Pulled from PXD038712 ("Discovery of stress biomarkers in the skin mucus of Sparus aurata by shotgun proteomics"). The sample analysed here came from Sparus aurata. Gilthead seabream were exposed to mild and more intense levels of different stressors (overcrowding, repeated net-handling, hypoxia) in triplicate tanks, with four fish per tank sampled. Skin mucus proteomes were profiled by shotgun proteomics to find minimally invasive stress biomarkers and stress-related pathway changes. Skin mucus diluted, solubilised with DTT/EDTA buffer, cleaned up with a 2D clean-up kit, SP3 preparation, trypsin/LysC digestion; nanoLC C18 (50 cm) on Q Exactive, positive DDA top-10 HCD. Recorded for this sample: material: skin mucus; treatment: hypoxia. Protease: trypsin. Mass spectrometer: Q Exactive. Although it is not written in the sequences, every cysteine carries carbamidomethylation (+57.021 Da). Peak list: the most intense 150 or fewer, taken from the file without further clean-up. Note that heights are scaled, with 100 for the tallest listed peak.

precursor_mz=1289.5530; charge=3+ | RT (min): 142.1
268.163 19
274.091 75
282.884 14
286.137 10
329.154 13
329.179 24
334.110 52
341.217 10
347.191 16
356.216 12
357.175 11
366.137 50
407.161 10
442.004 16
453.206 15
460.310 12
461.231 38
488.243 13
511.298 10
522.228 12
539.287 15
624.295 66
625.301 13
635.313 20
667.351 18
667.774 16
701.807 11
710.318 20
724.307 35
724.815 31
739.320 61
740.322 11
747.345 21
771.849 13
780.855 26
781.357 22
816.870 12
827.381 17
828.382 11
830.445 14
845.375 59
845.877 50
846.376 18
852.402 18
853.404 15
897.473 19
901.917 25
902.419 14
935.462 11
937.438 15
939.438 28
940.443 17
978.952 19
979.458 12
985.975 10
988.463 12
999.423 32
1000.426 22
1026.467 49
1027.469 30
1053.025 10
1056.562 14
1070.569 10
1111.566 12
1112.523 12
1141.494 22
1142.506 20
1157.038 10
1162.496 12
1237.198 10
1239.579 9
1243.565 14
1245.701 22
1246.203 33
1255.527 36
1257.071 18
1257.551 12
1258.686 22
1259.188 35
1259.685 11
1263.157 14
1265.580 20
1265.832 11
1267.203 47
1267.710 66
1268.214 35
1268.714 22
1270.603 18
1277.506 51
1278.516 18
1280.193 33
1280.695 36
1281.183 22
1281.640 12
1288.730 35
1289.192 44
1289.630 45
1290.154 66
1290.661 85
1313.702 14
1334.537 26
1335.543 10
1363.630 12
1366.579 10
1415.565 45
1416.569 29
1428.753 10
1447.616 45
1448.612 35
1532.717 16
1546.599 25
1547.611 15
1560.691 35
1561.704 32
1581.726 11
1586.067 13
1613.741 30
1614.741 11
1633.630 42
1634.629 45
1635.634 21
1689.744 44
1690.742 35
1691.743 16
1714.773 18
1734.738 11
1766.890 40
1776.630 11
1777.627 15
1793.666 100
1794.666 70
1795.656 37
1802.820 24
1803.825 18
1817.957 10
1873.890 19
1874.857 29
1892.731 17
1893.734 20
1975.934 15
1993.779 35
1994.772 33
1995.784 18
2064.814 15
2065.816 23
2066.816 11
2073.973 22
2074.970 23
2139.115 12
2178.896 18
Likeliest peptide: GDRPIQCGDYDGLLELATVCSMCNDSSLDYNEAK
Certainty: 0.99
Theoretical neutral mass: 3865.6539 Da
Precursor error: -4.3 ppm
Intensity explained: 56%
Bond coverage: 27 of 33
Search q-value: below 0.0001
Protein match: Calcium-transporting ATPase (ATP2A3, A0A671TVP8)
Species: Sparus aurata
Neutral mass: 3865.637 Da
Order not shown by the fragments: G1-R3, P4-I5, G8-D9, E32-K34
Annotation: 347.19 (y3) | 461.23 (y4) | 624.30 (y5) | 739.32 (y6) | 852.40 (y7) | 939.44 (y8) | 1026.47 (y9) | 1141.49 (y10) | 1255.53 (y11) | 1415.57 (y12) | 1546.60 (y13) | 1633.63 (y14) | 1793.67 (y15) | 1892.73 (y16) | 1993.78 (y17) | 2064.81 (y18) | 329.15 (b3) | 539.29 (b5) | 667.35 (b6) | 827.38 (b7) | 999.42 (b9) | 1162.50 (b10) | 1277.51 (b11) | 1334.54 (b12) | 667.77 (b12 2+) | 1447.62 (b13) | 724.31 (b13 2+) | 1560.69 (b14) | 780.86 (b14 2+) | 1689.74 (b15) | 845.38 (b15 2+) | 1802.82 (b16) | 901.92 (b16 2+) | 937.44 (b17 2+) | 2073.97 (b19) | 329.18 (y3-H2O) | 1776.63 (y15-NH3) | 771.85 (b14-H2O 2+) | 978.95 (b18-H2O 2+) | 511.30 (a5) | 286.14 (internal DGL) | 356.22 (internal LLE) | 625.30 (y5 iso1) | 724.82 (b13 2+ iso1) | 740.32 (y6 iso1) | 781.36 (b14 2+ iso1) | 828.38 (b7 iso1) | 845.88 (b15 2+ iso1) | 846.38 (b15 2+ iso2) | 853.40 (y7 iso1) | 902.42 (b16 2+ iso1) | 940.44 (y8 iso1) | 979.46 (b18-H2O 2+ iso1) | 1000.43 (b9 iso1) | 1027.47 (y9 iso1) | 1142.51 (y10 iso1) | 1278.52 (b11 iso1) | 1335.54 (b12 iso1) | 1416.57 (y12 iso1) | 1448.61 (b13 iso1) | 1547.61 (y13 iso1) | 1561.70 (b14 iso1) | 1634.63 (y14 iso1) | 1635.63 (y14 iso2) | 1690.74 (b15 iso1) | 1691.74 (b15 iso2) | 1777.63 (y15-NH3 iso1) | 1794.67 (y15 iso1) | 1795.66 (y15 iso2) | 1803.83 (b16 iso1) | 1893.73 (y16 iso1) | 1994.77 (y17 iso1) | 1995.78 (y17 iso2) | 2065.82 (y18 iso1) | 2066.82 (y18 iso2) | 2074.97 (b19 iso1)